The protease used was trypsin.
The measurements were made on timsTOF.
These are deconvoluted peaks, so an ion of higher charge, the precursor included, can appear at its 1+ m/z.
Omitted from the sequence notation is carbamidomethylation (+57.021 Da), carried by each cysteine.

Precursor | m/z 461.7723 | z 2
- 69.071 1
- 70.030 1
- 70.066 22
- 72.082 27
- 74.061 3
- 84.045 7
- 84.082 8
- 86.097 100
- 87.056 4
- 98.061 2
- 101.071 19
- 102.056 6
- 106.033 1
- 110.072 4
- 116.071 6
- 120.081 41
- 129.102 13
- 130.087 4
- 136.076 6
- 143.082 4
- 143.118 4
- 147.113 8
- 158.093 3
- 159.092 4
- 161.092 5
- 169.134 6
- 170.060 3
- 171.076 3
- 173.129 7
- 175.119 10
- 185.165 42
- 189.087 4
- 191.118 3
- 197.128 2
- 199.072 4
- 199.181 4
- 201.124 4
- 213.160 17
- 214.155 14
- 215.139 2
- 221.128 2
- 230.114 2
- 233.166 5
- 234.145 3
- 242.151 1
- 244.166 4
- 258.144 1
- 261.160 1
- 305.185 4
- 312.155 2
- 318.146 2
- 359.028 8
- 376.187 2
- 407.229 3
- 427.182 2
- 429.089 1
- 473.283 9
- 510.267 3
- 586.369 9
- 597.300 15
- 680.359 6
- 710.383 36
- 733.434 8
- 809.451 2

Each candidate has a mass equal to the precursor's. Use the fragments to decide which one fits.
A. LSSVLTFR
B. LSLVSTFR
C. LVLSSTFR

The answer is C. The matched b and y ions number 3 for A, 4 for B and 6 for C.

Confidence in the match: 99%
Peaks accounted for: 72.082 (imm. V), 74.061 (imm. T), 86.097 (imm. L/I), 120.081 (imm. F), 158.093 (y1-NH3+), 161.092 (int(ST-CO)), 171.076 (int(ST-H2O)), 173.129 (int(LS-CO)), 175.119 (y1+), 185.165 (a2+), 189.087 (int(ST)), 201.124 (int(LS)), 213.160 (b2+), 510.267 (y4+), 597.300 (y5+), 710.383 (y6+), 809.451 (y7+)